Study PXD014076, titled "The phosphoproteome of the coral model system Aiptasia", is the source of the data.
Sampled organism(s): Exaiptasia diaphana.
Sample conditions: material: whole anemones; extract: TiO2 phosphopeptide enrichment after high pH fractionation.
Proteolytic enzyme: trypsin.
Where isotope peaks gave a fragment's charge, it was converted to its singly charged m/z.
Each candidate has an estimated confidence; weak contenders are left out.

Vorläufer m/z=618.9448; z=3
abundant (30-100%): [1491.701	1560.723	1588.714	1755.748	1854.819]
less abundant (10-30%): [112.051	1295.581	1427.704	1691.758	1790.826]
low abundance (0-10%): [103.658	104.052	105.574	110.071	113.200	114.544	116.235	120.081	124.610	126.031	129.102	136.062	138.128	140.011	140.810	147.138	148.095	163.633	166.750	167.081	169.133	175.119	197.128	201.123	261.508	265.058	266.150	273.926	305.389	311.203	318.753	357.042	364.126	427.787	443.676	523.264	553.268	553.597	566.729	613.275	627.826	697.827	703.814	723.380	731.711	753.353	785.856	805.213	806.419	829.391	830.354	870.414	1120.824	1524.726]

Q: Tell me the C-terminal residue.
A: Arginine, symbol R.

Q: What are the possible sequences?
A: {"VPS[+79.9663]PVNSSHM[+15.9949]SISNFR": "99%"}

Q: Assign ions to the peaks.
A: imm M = 104.05 | imm H = 110.07 | imm F = 120.08 | a2+ = 169.13 | y1+ = 175.12 | b2+ = 197.13 | int. SI = 201.12 | int. PS[+79.9663] = 265.06 | b3-H3PO4+ = 266.15 | b3+ = 364.13 | y4+ = 523.26 | b10++ = 566.73 | prec-NH3+++ = 613.28 | y12++ = 697.83 | y6+ = 723.38 | y7-CH4SO+ = 806.42 | y15-H3PO4++ = 829.39 | y7+ = 870.41 | y11+ = 1295.58 | y13-CH4SO+ = 1427.70 | y13+ = 1491.70 | y14-H3PO4+ = 1560.72 | y15-CH4SO+ = 1691.76 | y15+ = 1755.75 | prec+ = 1854.82